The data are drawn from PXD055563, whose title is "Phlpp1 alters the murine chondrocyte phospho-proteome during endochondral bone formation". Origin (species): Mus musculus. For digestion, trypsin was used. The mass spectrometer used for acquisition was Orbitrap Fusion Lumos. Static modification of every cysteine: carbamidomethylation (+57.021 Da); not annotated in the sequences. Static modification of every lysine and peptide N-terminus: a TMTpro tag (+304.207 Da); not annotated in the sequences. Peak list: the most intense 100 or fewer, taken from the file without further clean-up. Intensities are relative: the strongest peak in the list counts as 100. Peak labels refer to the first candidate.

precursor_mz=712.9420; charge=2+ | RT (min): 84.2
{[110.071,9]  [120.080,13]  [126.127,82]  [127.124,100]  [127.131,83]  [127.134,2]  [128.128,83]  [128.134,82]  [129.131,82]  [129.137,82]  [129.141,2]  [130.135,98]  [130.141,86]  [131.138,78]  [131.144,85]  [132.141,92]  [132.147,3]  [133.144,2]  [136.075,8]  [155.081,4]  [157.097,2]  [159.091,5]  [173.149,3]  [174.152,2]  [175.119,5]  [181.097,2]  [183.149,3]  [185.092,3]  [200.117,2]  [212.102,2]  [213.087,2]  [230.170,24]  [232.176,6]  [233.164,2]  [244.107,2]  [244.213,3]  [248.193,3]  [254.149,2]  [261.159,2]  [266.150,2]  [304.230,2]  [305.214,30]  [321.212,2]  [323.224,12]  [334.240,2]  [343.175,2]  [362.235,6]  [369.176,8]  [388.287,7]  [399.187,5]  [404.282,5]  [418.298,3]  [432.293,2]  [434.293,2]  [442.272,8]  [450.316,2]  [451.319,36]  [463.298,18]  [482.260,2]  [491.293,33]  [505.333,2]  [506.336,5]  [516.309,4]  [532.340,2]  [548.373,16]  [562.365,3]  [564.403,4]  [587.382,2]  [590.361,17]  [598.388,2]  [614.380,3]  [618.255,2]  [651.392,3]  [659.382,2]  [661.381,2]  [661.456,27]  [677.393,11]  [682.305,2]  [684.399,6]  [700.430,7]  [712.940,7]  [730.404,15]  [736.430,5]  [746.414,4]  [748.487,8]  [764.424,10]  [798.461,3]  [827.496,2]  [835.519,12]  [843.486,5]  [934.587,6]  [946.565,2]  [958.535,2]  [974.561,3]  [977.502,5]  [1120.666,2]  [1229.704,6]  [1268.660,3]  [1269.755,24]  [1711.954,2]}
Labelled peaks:
y1: 451.319
y2: 564.403
y3: 661.456
y4: 748.487
y5: 835.519
y6: 934.587
b1: 491.293
b2: 590.361
b3: 677.393
b4: 764.424
b6: 974.561
y1-NH3: 434.293
b3-H2O: 659.382
b4-H2O: 746.414
a1: 463.298
a2: 562.365
a4: 736.430
a6: 946.565
precursor++: 712.940
imm W: 159.091
cleaved tag: 305.214
reporter ion: 126.127
reporter ion: 127.124
reporter ion: 127.131
reporter ion: 127.134
reporter ion: 128.128
reporter ion: 128.134
reporter ion: 129.131
reporter ion: 129.137
reporter ion: 129.141
reporter ion: 130.135
reporter ion: 130.141
reporter ion: 131.138
reporter ion: 131.144
reporter ion: 132.141
reporter ion: 132.147
reporter ion: 133.144
Possible identities:
#1 WVSSPLK: secure
Mods: only the fixed ones | Theoretical neutral mass: 1423.8684 Da | Mass error: +0.7 ppm | Bond coverage: 6 of 6 | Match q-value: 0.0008